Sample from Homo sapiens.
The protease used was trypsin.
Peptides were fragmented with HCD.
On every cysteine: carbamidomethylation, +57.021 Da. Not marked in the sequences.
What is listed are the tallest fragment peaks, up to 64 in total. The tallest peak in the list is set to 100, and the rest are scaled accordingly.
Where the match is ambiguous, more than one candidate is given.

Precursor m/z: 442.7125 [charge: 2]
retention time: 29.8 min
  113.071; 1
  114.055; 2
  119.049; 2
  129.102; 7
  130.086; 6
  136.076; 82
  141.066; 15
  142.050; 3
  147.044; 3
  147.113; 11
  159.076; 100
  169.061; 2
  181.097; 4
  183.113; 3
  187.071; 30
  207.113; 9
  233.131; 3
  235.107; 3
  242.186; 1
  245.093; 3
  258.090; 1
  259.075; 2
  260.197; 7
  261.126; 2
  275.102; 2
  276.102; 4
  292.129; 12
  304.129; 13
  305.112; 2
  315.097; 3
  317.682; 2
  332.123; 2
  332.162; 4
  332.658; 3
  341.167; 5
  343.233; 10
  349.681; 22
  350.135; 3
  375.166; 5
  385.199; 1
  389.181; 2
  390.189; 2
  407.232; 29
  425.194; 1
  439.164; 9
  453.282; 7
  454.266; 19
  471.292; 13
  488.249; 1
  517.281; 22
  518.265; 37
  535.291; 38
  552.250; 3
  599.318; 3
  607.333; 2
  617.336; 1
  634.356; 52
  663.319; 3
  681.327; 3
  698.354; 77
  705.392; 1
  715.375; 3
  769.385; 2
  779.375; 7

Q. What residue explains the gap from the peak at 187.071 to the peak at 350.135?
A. A residue mass of 163.063, that of tyrosine (Y), matches the observed gap of 163.064.

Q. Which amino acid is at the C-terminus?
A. That is lysine (K).

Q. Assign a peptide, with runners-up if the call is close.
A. DAYQM(+15.99)LK
Estimated probability: 0.99

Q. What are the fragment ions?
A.
129.102 y1-H2O
130.086 y1-NH3
136.076 Imm-Y
147.113 y1
159.076 a2
169.061 b2-H2O
187.071 b2
207.113 AY-CO internal
233.131 M(+15.99)L-CO internal
235.107 AY internal
242.186 y2-H2O
260.197 y2
261.126 M(+15.99)L internal
276.102 QM(+15.99) internal
292.129 YQ internal
317.682 y5-CH4SO++
332.123 b3-H2O
341.167 y5-NH3++
343.233 y3-CH4SO
349.681 y5++
350.135 b3
385.199 y6++
407.232 y3
439.164 YQM(+15.99) internal
471.292 y4-CH4SO
517.281 y4-H2O
518.265 y4-NH3
535.291 y4
552.250 YQM(+15.99)L internal
634.356 y5-CH4SO
681.327 y5-NH3
698.354 y5
705.392 y6-CH4SO
769.385 y6

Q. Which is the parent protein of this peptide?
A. ADP-ribosylation factor-binding protein GGA2 (GGA2, Q9UJY4), residues 150 to 156.

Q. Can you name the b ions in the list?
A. b2 and b3.